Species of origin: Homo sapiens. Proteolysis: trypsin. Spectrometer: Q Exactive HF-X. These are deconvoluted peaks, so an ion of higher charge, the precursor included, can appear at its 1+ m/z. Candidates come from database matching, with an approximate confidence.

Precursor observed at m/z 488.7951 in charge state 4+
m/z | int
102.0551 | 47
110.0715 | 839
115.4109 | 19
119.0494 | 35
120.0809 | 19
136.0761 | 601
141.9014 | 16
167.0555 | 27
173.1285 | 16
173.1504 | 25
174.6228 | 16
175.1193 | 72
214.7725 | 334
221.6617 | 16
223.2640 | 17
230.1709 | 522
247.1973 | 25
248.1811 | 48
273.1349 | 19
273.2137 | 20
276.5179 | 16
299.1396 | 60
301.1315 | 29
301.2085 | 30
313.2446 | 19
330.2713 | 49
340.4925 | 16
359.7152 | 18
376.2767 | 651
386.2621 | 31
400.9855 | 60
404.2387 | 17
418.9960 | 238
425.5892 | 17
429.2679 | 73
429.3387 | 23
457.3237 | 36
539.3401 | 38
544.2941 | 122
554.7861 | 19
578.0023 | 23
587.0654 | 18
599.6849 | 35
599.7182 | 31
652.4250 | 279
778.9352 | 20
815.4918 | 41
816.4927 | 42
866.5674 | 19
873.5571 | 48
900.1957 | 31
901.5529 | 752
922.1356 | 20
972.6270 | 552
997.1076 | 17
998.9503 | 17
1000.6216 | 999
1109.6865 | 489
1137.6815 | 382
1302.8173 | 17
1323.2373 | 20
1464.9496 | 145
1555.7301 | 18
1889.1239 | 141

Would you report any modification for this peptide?
The answer is yes: a TMT 6/10/11-plex tag on the N-terminus, a TMT 6/10/11-plex tag on K4 and a TMT 6/10/11-plex tag on K10.

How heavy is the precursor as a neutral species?
1951.151 Da. Working: subtract the proton mass 1.00728 from the m/z, then multiply by 4.

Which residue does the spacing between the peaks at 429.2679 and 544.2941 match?
The separation is 115.0262, consistent with aspartate (D) at residue mass 115.0269.

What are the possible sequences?
[TMT6plex]-AQDK[TMT6plex]VHYYIK[TMT6plex]
Confidence: confident, 99%

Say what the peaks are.
mz,ion
376.2767,y1
652.4250,y3
815.4918,y4
301.2085,b1
429.2679,b2
544.2941,b3
901.5529,b4
1000.6216,b5
1137.6815,b6
273.2137,a1
873.5571,a4
972.6270,a5
1109.6865,a6
273.1349,int. HY-28
301.1315,int. HY
110.0715,Imm-H
136.0761,Imm-Y
230.1709,intact tag
816.4927,y4 M+1